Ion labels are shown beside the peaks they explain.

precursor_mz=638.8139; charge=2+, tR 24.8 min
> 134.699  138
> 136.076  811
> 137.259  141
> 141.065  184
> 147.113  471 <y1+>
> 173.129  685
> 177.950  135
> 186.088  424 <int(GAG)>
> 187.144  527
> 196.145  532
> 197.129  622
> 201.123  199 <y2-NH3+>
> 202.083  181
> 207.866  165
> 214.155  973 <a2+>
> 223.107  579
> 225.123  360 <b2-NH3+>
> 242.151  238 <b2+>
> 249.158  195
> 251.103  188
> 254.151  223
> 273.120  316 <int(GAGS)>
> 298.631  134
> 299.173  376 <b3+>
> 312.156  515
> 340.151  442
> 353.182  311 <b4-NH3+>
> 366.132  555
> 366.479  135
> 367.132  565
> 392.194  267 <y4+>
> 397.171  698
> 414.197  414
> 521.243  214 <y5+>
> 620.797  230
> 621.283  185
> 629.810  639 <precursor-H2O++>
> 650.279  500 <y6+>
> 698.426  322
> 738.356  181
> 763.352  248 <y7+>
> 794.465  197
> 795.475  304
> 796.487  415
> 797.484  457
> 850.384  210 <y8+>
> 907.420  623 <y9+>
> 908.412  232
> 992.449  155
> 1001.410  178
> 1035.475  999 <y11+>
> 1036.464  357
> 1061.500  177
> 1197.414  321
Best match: QLGAGSIEECAAK (prob. 0.99)
Theoretical neutral mass: 1275.6129 Da
Mass error: +0.3 ppm
Share of listed intensity explained: 37%
Backbone bonds with an ion: 9 of 12
Residues whose order the peaks leave open: Q1-L2, C10-A12

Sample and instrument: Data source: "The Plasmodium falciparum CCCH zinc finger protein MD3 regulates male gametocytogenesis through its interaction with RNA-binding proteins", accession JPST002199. Conditions of this sample: organism: Plasmodium falciparum. Digest: trypsin. The technique used to fragment the peptides was HCD.